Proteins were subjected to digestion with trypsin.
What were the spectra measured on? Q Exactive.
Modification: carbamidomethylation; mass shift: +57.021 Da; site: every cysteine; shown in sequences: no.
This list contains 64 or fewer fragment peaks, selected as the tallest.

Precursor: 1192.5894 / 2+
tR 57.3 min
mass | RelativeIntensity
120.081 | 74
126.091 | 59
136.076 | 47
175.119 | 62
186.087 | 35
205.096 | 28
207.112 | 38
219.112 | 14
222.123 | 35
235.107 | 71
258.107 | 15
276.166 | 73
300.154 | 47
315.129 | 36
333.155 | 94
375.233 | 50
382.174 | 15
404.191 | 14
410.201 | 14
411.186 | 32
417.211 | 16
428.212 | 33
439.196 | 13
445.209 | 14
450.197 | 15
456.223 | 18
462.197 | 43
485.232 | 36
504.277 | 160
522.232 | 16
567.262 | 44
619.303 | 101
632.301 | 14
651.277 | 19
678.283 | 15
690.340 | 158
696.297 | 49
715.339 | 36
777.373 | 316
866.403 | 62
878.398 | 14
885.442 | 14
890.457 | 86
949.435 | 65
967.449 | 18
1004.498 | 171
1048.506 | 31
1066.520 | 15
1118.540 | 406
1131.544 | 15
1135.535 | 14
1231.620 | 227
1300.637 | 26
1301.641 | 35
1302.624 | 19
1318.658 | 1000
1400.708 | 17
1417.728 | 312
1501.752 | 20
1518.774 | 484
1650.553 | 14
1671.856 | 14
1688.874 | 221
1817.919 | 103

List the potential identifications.
1. YAFGQEK(+42.01)TVSLNNLSADEVTR | very high, 99%

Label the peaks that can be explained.
imm. F 120.081; imm. K(ac)-NH3 126.091; imm. Y 136.076; y1 175.119; internal GQ 186.087; internal FG 205.096; a2 207.112; internal AF 219.112; b2 235.107; internal QE 258.107; y2 276.166; internal EK(+42.01) 300.154; internal GQE 315.129; internal FGQ 333.155; y3 375.233; b3 382.174; internal AFGQ 404.191; internal QEK(+42.01)-H2O 410.201; internal QEK(+42.01) 428.212; b4 439.196; internal FGQE 462.197; internal GQEK(+42.01) 485.232; y4 504.277; y5 619.303; b6-H2O 678.283; y6 690.340; b6 696.297; y7 777.373; b7 866.403; y8 890.457; b8-H2O 949.435; b8 967.449; y9 1004.498; b9-H2O 1048.506; b9 1066.520; y10 1118.540; b10-H2O 1135.535; y11 1231.620; y12-H2O 1300.637; y12-NH3 1301.641; y12 1318.658; y13-NH3 1400.708; y13 1417.728; y14-NH3 1501.752; y14 1518.774; y15-NH3 1671.856; y15 1688.874; y16 1817.919

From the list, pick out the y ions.
y1, y2, y3, y4, y5, y6, y7, y8, y9, y10, y11, y12, y13, y14, y15 and y16.